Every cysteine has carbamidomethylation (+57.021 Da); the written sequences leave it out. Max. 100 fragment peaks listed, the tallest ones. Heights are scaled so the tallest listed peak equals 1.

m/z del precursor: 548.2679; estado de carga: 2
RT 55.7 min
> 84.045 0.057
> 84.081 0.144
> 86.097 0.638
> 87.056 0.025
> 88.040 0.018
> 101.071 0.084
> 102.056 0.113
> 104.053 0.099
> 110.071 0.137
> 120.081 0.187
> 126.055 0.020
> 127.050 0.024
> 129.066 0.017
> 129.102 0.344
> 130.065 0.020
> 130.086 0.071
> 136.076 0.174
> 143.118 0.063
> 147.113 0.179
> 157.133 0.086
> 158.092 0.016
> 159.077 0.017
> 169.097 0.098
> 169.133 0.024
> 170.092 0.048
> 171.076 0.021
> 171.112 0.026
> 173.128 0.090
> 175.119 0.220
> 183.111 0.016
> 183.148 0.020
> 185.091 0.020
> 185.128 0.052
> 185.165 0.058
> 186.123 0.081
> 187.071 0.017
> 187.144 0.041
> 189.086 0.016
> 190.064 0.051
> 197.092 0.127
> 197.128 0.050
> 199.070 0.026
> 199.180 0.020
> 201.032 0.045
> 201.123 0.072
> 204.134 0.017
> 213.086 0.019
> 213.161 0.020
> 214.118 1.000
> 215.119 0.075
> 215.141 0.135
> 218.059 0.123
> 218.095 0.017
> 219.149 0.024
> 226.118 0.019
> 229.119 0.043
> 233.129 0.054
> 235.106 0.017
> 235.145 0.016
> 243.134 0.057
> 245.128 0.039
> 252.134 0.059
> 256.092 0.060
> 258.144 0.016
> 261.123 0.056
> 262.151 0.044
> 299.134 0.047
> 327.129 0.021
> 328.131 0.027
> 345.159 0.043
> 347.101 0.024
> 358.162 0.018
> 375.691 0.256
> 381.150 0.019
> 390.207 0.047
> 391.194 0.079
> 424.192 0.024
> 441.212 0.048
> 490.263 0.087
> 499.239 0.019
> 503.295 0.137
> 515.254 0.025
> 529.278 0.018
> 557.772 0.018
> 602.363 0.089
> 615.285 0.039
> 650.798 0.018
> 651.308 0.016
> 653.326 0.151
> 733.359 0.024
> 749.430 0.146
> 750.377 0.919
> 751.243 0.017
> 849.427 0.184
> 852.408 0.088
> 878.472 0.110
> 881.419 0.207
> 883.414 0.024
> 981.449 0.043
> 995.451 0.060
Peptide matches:
- GCEFVLQSR (98%)
Modifications: only the fixed ones; Error: +3.1 ppm; Matched intensity: 24%; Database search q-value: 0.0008; Taxon: Homo sapiens; Order taken from the database: G1-C2
Ions assigned:
imm. E-H2O: 84.045
imm. L/I: 86.097
imm. Q: 101.071
imm. E: 102.056
imm. F: 120.081
y(1)-NH3: 158.092
y(1): 175.119
a(2): 190.064
b(2): 218.059
y(2): 262.151
b(3): 347.101
y(3): 390.207
y(4): 503.295
y(5): 602.363
y(6): 749.430
y(7): 878.472
Likely also present: VNMPYVSER [z=2] - b(2) 214.118, b(3) 345.159, y(3) 391.194, y(4) 490.263, y(5) 653.326, y(6) 750.377, y(7) 881.419

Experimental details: Protease for the digest: trypsin.